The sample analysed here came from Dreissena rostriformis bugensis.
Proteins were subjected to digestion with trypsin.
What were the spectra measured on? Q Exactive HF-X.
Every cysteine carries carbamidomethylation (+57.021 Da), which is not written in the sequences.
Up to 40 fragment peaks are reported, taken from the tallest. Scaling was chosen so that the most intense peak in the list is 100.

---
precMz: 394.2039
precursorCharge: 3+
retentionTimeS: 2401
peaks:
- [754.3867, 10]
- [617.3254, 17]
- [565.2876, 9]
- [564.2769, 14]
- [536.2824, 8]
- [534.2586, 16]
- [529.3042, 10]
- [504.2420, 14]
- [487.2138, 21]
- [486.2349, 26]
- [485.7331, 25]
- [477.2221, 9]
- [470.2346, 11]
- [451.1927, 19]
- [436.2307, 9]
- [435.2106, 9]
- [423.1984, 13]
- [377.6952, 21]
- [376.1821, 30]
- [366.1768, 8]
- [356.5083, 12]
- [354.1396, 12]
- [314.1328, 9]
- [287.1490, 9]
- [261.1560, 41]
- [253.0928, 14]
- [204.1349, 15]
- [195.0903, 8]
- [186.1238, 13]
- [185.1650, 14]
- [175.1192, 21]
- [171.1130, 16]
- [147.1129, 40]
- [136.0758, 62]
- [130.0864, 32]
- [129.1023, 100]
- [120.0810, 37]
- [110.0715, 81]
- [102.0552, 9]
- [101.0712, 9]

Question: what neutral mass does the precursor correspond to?
In daltons, 1179.590, from (m/z − 1.00728) × 3.

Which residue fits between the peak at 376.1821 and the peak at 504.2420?
Here the gap is 128.0599, a match for glutamine (Q) with its residue mass of 128.0586.

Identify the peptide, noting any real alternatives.
LPTDHLQN[Deamidated]GGK (99%)

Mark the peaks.
101.0712: imm(Q); 110.0715: imm(H); 129.1023: y1-H2O; 130.0864: y1-NH3; 147.1129: y1; 186.1238: y2-H2O; 204.1349: y2; 253.0928: internal DH; 261.1560: y3; 314.1328: internal PTD; 354.1396: internal TDH; 356.5083: y10³⁺; 366.1768: internal DHL; 376.1821: y4; 377.6952: y7²⁺; 435.2106: y8²⁺; 451.1927: internal PTDH; 477.2221: y9-NH3²⁺; 485.7331: y9²⁺; 486.2349: y9²⁺ isotope; 487.2138: y5-NH3; 504.2420: y5; 534.2586: y10²⁺; 536.2824: a5; 564.2769: b5; 617.3254: y6; 754.3867: y7